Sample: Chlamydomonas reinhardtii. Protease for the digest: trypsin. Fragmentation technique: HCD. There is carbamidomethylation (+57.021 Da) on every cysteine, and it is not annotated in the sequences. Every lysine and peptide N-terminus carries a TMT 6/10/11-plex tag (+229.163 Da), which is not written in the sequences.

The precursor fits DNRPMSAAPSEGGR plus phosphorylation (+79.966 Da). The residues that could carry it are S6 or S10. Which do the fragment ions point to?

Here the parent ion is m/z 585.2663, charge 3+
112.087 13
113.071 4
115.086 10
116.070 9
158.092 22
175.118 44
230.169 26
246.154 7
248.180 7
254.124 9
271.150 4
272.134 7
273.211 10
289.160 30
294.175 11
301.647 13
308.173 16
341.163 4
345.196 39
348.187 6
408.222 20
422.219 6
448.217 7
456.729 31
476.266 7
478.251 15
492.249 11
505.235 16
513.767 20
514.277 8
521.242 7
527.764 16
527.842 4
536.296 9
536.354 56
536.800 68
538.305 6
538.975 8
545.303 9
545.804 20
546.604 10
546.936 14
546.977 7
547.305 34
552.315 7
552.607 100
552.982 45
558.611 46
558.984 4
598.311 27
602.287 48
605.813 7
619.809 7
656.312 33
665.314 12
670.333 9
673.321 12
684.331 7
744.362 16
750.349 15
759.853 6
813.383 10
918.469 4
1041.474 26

With the modification on S6 there is a fit to y5+ at 505.235, y6+ at 602.287 and y8+ at 744.362; with it on S10 there is not. Localized to S6: DNRPMS[Phospho]AAPSEGGR.

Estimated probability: 99%
Fragment matches: [(112.087, "Imm-R-NH3"), (158.092, "y1-NH3+"), (175.118, "y1+"), (230.169, "intact tag"), (271.150, "y3-H2O+"), (272.134, "y3-NH3+"), (289.160, "y3+"), (301.647, "y6++"), (308.173, "b3++"), (345.196, "b1+"), (348.187, "b4-NH3++"), (422.219, "b5++"), (456.729, "b6-H3PO4++"), (492.249, "b7-H3PO4++"), (505.235, "y5+"), (521.242, "y11-H3PO4++"), (527.764, "b8-H3PO4++"), (552.607, "parent-H3PO4+++"), (598.311, "b3-NH3+"), (602.287, "y6+"), (619.809, "b10-H3PO4++"), (673.321, "y7+"), (684.331, "b11-H3PO4++"), (744.362, "y8+"), (813.383, "y9-H3PO4+"), (1041.474, "y11-H3PO4+")]